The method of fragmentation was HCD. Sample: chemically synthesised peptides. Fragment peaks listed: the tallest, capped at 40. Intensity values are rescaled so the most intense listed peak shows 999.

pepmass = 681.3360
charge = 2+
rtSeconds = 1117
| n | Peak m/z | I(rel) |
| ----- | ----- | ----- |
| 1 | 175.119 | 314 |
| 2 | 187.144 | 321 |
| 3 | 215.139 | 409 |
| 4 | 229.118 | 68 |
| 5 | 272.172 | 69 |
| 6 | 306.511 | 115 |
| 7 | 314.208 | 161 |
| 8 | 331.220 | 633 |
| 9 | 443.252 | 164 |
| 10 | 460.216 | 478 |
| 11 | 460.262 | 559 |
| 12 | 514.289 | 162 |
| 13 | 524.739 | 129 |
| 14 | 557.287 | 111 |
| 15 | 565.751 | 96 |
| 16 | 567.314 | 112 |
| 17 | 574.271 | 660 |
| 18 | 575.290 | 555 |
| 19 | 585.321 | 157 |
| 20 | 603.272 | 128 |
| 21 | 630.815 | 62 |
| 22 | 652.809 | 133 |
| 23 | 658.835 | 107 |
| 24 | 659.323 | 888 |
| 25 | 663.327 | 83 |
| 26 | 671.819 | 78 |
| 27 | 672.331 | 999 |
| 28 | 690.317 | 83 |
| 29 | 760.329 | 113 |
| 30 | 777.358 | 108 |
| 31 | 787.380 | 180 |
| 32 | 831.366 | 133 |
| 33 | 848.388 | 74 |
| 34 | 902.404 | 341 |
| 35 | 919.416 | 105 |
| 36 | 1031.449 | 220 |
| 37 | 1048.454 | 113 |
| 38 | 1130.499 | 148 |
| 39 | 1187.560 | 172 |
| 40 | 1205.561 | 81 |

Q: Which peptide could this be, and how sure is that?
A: TIVEAASDDERR (prob. 99%)

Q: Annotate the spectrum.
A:
175.119  y(1)
331.220  y(2)
460.262  y(3)
575.290  y(4)
690.317  y(5)
777.358  y(6)
848.388  y(7)
919.416  y(8)
460.216  y(8)²⁺
1048.454  y(9)
524.739  y(9)²⁺
574.271  y(10)²⁺
630.815  y(11)²⁺
215.139  b(2)
314.208  b(3)
443.252  b(4)
514.289  b(5)
585.321  b(6)
787.380  b(8)
902.404  b(9)
1031.449  b(10)
1187.560  b(11)
557.287  y(4)-H2O
760.329  y(6)-NH3
831.366  y(7)-NH3
1130.499  y(10)-NH3
565.751  y(10)-NH3²⁺
567.314  b(6)-H2O
187.144  a(2)
672.331  precursor-H2O²⁺
229.118  int. VE

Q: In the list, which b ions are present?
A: b2, b3, b4, b5, b6, b8, b9, b10 and b11.